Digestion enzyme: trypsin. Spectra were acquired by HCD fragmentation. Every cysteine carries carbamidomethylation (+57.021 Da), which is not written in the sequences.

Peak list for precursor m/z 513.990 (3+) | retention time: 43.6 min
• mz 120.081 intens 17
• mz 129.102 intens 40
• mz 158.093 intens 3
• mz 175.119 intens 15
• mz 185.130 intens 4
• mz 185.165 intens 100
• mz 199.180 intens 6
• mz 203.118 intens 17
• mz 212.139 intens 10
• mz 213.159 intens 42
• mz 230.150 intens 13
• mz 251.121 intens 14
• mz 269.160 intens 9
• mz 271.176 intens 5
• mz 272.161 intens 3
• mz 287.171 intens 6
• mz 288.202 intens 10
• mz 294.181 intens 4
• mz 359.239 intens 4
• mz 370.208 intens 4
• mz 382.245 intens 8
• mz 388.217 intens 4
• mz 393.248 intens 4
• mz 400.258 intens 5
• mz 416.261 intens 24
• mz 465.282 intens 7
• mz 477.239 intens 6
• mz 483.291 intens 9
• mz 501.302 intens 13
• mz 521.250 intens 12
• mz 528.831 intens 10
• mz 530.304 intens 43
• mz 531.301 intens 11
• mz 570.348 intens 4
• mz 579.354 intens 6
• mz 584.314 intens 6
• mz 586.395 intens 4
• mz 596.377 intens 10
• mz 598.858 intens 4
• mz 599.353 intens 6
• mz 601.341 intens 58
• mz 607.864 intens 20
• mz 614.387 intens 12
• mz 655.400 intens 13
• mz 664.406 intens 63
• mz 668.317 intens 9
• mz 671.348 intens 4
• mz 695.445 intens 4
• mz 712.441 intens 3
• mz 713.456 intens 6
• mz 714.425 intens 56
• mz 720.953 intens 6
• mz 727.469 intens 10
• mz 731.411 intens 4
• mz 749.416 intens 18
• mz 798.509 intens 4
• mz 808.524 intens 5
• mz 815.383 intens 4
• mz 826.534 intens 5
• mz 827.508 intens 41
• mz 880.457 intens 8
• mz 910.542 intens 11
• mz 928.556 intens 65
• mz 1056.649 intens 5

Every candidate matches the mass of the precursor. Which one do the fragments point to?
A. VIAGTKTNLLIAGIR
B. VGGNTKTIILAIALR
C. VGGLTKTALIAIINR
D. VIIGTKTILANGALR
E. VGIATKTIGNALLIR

The answer is D. The b and y ion matches total 6 for A, 4 for B, 2 for C, 18 for D and 4 for E.

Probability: 99%
Assignments:
a2 185.165
y9 928.556
y13++ 664.406
y6 601.341
y7 714.425
y5 530.304
b2 213.159
y8 827.508
y4 416.261
y12++ 607.864
y1 175.119
y13-H2O++ 655.400
int. TK 230.150
y9-H2O 910.542
y2 288.202
y10++ 528.831
int. TK-H2O 212.139
int. GTK-H2O 269.160
y11++ 579.354
y14++ 720.953
int. GTK 287.171
b7 713.456
y6-NH3 584.314
y12-NH3++ 599.353
b8 826.534
b8-H2O 808.524
y10 1056.649
int. IGTK 400.258
y2-NH3 271.176
int. GTKT 388.217
y11-H2O++ 570.348
int. LA 185.130
y12-H2O++ 598.858
b7-H2O 695.445
y3 359.239
int. IGT 272.161
y14-NH3++ 712.441
y1-NH3 158.093